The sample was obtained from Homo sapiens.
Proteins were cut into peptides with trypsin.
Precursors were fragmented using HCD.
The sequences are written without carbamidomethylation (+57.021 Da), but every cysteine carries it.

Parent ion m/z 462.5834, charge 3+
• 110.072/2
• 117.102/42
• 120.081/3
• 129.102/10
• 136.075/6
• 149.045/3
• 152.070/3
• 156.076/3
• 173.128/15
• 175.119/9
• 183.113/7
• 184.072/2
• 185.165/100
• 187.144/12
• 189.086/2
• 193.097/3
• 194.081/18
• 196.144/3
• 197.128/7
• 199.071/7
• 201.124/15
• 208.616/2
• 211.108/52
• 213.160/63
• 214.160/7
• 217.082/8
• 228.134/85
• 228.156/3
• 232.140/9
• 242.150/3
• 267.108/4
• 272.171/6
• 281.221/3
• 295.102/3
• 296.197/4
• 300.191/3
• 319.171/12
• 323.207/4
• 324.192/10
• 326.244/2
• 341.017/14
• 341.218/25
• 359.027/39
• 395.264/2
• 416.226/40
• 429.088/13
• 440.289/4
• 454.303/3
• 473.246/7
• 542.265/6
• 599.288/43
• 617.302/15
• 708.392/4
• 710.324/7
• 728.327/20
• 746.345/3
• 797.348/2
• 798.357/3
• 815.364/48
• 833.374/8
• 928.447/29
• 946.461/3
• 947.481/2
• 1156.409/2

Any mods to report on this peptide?
No, none.

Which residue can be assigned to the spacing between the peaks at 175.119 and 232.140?
It works out to 57.021, which fits glycine (G) (residue mass 57.021).

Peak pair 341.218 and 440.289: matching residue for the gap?
Subtraction gives 99.071, which matches the residue mass of valine (V) (99.068).

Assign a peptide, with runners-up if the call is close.
VQIVLSEGSGPSGR (confidence 99%)

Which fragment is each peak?
173.128 = int(LS-CO) | 175.119 = y1 | 183.113 = int(LS-H2O) | 185.165 = int(IV-CO) | 189.086 = int(SE-CO) | 199.071 = int(SE-H2O) | 201.124 = int(LS) | 208.616 = y4 2+ | 211.108 = b2-NH3 | 213.160 = int(IV) | 217.082 = int(SE) | 228.134 = b2 | 232.140 = y2 | 242.150 = int(QI) | 300.191 = int(VLS) | 319.171 = y3 | 323.207 = b3-H2O | 324.192 = b3-NH3 | 326.244 = int(IVL) | 341.218 = b3 | 416.226 = y4 | 440.289 = b4 | 454.303 = int(QIVL) | 473.246 = y5 | 542.265 = y6-H2O | 599.288 = y7-H2O | 617.302 = y7 | 728.327 = y8-H2O | 746.345 = y8 | 815.364 = y9-H2O | 833.374 = y9 | 928.447 = y10-H2O | 946.461 = y10

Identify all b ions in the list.
b2, b3 and b4.

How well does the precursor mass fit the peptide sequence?
Theoretical m/z = 462.5843, thus error = -1.9 ppm.

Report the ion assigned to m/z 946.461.
The peak at m/z 946.461 is y10: the last 10 residues (LSEGSGPSGR), charge 1+.

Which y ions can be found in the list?
y1, y2, y3, y4, y5, y7, y8, y9 and y10.